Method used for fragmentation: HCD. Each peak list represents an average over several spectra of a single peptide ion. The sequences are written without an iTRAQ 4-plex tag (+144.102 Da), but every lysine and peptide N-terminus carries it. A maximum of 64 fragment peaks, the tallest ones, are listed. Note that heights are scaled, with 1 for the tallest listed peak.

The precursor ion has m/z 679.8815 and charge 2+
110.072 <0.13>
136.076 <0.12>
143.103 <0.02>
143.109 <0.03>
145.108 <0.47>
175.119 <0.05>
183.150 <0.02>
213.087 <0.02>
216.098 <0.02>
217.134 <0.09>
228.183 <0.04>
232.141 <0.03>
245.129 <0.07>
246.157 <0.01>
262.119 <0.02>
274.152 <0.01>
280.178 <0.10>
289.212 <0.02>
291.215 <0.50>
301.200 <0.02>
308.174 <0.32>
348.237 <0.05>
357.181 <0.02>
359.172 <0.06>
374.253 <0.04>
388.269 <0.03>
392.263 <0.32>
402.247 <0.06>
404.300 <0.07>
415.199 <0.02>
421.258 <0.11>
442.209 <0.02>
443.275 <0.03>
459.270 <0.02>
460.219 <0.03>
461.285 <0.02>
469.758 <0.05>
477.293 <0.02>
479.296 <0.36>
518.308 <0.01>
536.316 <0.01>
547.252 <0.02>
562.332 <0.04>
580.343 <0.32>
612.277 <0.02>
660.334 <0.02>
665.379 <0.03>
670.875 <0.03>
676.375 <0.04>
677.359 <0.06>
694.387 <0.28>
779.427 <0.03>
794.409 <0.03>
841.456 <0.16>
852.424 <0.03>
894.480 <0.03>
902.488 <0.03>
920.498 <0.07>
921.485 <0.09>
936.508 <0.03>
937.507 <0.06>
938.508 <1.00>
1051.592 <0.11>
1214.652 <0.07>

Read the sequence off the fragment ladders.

For the precursor at m/z 679.8815 in charge state 2+, the neutral mass is 1357.748 Da.

The y ions, taken from the C-terminus, build up from water plus a proton (19.018):
y1 291.215: +272.197 = K(+144.10)
y2 392.263: +101.048 = T
y3 479.296: +87.033 = S
y4 580.343: +101.047 = T
y5 694.387: +114.044 = N
y6 841.456: +147.069 = F
y7 938.508: +97.052 = P
y8 1051.592: +113.084 = L/I
Step from the last y ion to MH+: 307.16 = Y with the terminal +144.10

From a start of one proton (1.007), the b ions read from the N-terminal end:
b1 308.174: +307.167 = Y with the terminal +144.10
b2 421.258: +113.084 = L/I
b3 518.308: +97.050 = P
b4 665.379: +147.071 = F
b5 779.427: +114.048 = N

The peptide matched here is YLPFNTSTK; its mass is calculated as 1357.749 Da. Caveat: nothing in these steps tells L from I.

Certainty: 0.99
Assignments: immonium Y 136.076; intact tag 145.108; internal-NT 216.098; internal-PF-CO 217.134; internal-PF 245.129; internal-FN 262.119; a(1) 280.178; y(1) 291.215; b(1) 308.174; internal-PFN 359.172; y(2)-H2O 374.253; y(2) 392.263; b(2) 421.258; internal-PFNT 460.219; y(3)-H2O 461.285; y(7)²⁺ 469.758; y(3) 479.296; b(3) 518.308; internal-PFNTS 547.252; y(4)-H2O 562.332; y(4) 580.343; b(4) 665.379; parent-H2O²⁺ 670.875; y(5)-H2O 676.375; y(5)-NH3 677.359; y(5) 694.387; b(5) 779.427; y(6) 841.456; y(7)-H2O 920.498; y(7)-NH3 921.485; y(7) 938.508; y(8) 1051.592